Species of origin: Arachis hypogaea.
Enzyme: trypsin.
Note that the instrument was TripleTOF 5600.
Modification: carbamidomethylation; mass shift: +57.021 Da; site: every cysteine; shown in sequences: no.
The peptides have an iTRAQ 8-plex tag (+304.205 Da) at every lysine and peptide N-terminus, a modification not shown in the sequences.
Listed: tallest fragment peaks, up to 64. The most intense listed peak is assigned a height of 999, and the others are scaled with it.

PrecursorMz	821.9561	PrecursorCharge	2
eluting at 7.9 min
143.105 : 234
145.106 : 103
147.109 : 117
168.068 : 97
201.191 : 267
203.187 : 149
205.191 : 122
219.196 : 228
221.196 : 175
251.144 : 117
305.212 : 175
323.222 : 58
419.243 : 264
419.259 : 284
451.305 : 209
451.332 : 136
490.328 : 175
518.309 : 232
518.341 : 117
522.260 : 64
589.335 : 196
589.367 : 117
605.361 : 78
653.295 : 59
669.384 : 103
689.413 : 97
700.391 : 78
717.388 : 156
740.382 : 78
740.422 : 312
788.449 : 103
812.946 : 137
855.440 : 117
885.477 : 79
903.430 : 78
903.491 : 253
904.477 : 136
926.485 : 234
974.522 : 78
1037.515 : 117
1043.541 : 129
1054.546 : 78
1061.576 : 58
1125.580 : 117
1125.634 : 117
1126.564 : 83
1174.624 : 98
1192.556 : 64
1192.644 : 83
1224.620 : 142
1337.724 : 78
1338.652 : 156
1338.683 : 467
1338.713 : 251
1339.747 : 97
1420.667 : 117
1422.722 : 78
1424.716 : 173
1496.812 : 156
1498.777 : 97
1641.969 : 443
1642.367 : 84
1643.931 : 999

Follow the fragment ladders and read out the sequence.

The precursor at m/z 821.9561 with charge 2+ has a neutral mass of 1641.898 Da.

In the y series, reading runs from the C-terminus and begins at water plus a proton (19.018):
y ion 669.384: +650.366 = a gap (residues unknown)
y ion 740.422: +71.038 = A
y ion 855.440: +115.018 = D
y ion 926.485: +71.045 = A
y ion 1054.546: +128.061 = Q
y ion 1125.580: +71.034 = A
Delta (MH+ - last y): 517.32 = a gap, perhaps G + R, or N + V, after taking off the terminal +304.21

b series from the N-terminal end, starting value H+ (1.007):
b1 419.259: +418.252 = N with the terminal +304.21
b3 589.367: +170.108 = a gap, perhaps A + V, or G + L/I
b5 788.449: +199.082 = a gap, perhaps A + Q
b6 903.491: +115.042 = D
b7 974.522: +71.031 = A
MH+ - H2O - last b ion: 650.37 = a gap (residues unknown)

The complement of y 1125.580 lies 99.07 from b 419.259: V

These steps get as far as NVAQADA{650.366}, leaving the gaps open.

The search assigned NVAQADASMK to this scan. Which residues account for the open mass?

650.366: SMK[iTRAQ8plex], 650.373 by calculation
Its calculated mass is 1641.897 Da, and the precursor gives 1641.898.

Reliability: confident
Interpreted peaks: 305.212 is whole tag, 419.259 is b1, 490.328 is a2, 589.367 is b3, 669.384 is y3, 700.391 is b4-NH3, 740.422 is y4, 788.449 is b5, 812.946 is parent-H2O(2+), 855.440 is y5, 885.477 is b6-H2O, 903.491 is b6, 926.485 is y6, 974.522 is b7, 1037.515 is y7-NH3, 1043.541 is b8-H2O, 1054.546 is y7, 1125.580 is y8